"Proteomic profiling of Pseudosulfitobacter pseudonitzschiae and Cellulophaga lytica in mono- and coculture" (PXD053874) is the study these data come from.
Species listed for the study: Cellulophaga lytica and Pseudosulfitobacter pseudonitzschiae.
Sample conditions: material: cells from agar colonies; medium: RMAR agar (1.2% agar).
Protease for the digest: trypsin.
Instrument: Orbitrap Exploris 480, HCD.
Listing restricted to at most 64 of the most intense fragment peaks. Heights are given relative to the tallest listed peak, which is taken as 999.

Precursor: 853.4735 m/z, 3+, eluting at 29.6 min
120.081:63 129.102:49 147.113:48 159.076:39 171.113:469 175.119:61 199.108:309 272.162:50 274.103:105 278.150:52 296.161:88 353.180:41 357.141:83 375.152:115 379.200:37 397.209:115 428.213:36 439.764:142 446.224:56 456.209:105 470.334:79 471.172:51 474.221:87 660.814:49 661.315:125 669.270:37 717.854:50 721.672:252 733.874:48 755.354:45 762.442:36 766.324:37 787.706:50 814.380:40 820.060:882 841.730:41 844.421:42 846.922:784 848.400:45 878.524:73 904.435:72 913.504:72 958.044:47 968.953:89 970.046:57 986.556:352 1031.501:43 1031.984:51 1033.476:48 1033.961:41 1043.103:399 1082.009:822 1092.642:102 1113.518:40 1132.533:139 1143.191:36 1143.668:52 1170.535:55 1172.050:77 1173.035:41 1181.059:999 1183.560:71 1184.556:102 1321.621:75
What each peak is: 147.113 (y(1)), 470.334 (y(4)), 958.044 (y(16)^2), 986.556 (y(17)^2), 1043.103 (y(18)^2), 1092.642 (y(19)^2), 762.442 (y(20)^3), 159.076 (b(2)), 274.103 (b(3)), 375.152 (b(4)), 474.221 (b(5)), 129.102 (y(1)-H2O), 357.141 (b(4)-H2O), 456.209 (b(5)-H2O), 446.224 (a(5)), 120.081 (imm. F)
Rank 1: TGDTVLGNVRPPKEGEKYFPLIK 90%
Modified residues: none | Chemical formula: C117H188N30O34 | Precursor mass error: +3.2 ppm | Matched intensity: 20% | Cleavages seen: 8 of 22 | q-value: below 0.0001 | Source protein: Transcription termination factor Rho (rho, F0RGE0) | Residues: 230-252 | Taxon: Cellulophaga lytica | Measured neutral mass: 2557.399 Da | Stretches of unproven order: T1-G2, N8-F19, P20-I22